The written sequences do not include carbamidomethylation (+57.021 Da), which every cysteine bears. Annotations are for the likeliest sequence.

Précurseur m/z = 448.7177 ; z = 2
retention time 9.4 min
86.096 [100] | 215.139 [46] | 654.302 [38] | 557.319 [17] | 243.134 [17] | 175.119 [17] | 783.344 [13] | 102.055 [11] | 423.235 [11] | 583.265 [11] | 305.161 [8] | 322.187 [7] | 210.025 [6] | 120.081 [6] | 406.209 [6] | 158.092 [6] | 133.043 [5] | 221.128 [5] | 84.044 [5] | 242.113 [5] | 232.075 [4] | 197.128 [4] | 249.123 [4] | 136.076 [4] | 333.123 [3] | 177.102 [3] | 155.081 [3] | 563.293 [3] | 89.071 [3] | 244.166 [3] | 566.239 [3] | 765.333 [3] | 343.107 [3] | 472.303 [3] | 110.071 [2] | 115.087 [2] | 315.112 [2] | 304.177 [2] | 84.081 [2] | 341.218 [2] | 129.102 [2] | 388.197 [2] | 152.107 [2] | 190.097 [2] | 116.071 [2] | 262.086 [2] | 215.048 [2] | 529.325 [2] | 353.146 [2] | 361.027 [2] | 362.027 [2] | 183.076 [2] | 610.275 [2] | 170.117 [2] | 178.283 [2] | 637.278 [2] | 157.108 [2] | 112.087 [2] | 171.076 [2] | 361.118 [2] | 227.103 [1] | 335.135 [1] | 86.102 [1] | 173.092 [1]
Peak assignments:
175.119 → y1
322.187 → y2
423.235 → y3
583.265 → y4
654.302 → y5
783.344 → y6
243.134 → b2
157.108 → y1-H2O
158.092 → y1-NH3
304.177 → y2-H2O
305.161 → y2-NH3
406.209 → y3-NH3
566.239 → y4-NH3
637.278 → y5-NH3
765.333 → y6-H2O
215.139 → a2
221.128 → internal-TF-CO
232.075 → internal-AC
249.123 → internal-TF
262.086 → internal-CT
315.112 → internal-ACT-H2O
333.123 → internal-ACT
343.107 → internal-EAC-H2O
361.118 → internal-EAC
84.044 → imm. E-H2O
86.096 → imm. L/I
102.055 → imm. E
112.087 → imm. R-NH3
120.081 → imm. F
133.043 → imm. C(cam)
Proposed peptide: LEACTFR
Confidence: 99%
Could also be: none found
Calculated monoisotopic mass: 895.4222 Da; Mass error: -1.5 ppm; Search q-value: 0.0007; Protein's organism: Homo sapiens; Peptide ends: one end was not made by the enzyme; Order taken from the database: none

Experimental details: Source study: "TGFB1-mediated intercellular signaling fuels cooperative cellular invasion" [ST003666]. Sample origin: Homo sapiens. Conditions of this sample: material: conditioned medium; strain: leader subpopulation. Proteins were cut into peptides with trypsin. Acquisition details: instrument Thermo Orbitrap Fusion Lumos Tribrid, fragmentation HCD.